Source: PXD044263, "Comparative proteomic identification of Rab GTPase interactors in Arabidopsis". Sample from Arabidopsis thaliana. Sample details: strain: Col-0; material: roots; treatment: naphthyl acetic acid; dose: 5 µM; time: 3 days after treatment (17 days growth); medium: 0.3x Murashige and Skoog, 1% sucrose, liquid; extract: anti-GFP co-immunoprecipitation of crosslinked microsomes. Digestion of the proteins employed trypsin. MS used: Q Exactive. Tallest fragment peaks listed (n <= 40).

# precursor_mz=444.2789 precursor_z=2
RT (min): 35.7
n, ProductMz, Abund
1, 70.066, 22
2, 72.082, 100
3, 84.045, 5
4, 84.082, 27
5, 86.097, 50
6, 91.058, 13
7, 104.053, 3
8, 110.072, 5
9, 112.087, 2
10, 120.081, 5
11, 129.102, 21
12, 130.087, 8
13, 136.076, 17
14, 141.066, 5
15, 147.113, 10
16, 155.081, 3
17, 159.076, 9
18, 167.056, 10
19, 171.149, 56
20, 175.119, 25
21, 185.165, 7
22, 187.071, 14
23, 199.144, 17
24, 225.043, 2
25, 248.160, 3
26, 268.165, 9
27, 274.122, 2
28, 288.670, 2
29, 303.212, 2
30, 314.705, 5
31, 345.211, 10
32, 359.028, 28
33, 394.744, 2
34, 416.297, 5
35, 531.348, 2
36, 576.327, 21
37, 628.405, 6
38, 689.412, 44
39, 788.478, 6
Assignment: VVLC(cam)LKR (almost certain, 99%)
Chemical formula: C39H74N12O9S
Calculated mass: 886.5422 Da
Cleavages seen: 6 of 6
Precursor neutral mass: 886.543 Da
Annotated peaks: 72.082 -> Imm-V; 84.082 -> Imm-K-NH3; 86.097 -> Imm-L/I; 112.087 -> Imm-R-NH3; 171.149 -> a2; 175.119 -> y1; 199.144 -> b2; 274.122 -> LC(cam) internal; 288.670 -> y4++; 303.212 -> y2; 345.211 -> y5++; 394.744 -> y6++; 416.297 -> y3; 576.327 -> y4; 689.412 -> y5; 788.478 -> y6